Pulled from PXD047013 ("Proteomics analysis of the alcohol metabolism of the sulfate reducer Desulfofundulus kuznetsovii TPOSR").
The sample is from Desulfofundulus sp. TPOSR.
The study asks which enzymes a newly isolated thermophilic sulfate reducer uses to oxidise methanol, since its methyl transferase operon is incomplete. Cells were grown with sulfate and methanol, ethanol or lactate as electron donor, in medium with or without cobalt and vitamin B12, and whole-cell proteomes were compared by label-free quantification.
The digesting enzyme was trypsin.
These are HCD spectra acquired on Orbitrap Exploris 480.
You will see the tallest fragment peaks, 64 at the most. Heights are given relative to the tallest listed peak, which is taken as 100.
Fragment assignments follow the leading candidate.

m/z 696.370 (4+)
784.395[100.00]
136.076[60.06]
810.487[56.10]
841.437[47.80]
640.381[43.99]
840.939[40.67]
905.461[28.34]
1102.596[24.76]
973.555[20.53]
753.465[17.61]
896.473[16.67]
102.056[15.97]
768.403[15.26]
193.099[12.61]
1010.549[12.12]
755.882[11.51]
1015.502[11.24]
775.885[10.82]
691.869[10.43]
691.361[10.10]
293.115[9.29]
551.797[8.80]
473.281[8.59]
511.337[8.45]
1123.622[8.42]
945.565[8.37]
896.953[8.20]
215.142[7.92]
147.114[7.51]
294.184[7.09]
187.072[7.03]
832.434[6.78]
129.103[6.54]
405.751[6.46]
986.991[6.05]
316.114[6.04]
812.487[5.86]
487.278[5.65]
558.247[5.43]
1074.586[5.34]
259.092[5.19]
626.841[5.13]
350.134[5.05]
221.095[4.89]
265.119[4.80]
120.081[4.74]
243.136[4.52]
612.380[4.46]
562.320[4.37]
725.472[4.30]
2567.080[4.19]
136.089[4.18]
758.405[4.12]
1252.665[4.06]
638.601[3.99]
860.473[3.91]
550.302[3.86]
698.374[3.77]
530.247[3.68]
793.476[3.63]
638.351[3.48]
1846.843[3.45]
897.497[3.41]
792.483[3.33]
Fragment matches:
784.395 → y13++
136.076 → imm. Y
810.487 → b7
841.437 → y14++ isotope
640.381 → b5
840.939 → y14++
905.461 → y15++
1102.596 → b9
973.555 → b8
753.465 → b6
102.056 → imm. E
768.403 → y6
193.099 → int. GY-CO
1010.549 → y8
755.882 → y12++
1015.502 → y17++
775.885 → y13-NH3++
691.869 → p-H2O++++
691.361 → y11++
293.115 → int. YE
551.797 → b9++
511.337 → b4
1123.622 → y9
896.953 → y15-NH3++
215.142 → int. LE-CO
147.114 → y1
294.184 → y2
187.072 → int. GE
832.434 → y14-NH3++
129.103 → y1-H2O
405.751 → b7++
986.991 → y16++
316.114 → int. GEE
487.278 → b8++
259.092 → int. EE
626.841 → y10++
350.134 → int. GYE
221.095 → int. GY
265.119 → int. YE-CO
120.081 → imm. F
243.136 → int. LE
562.320 → y9++
725.472 → a6
1252.665 → y10
550.302 → y4
792.483 → b7-H2O
Candidates:
1. QRLLELGYELGEEELNKAFQQFK, probability 99%
Modifications: none
Chemical formula: C126H196N32O39
Monoisotopic mass: 2781.4337 Da
Explained intensity: 88%
Cleavages seen: 16 of 22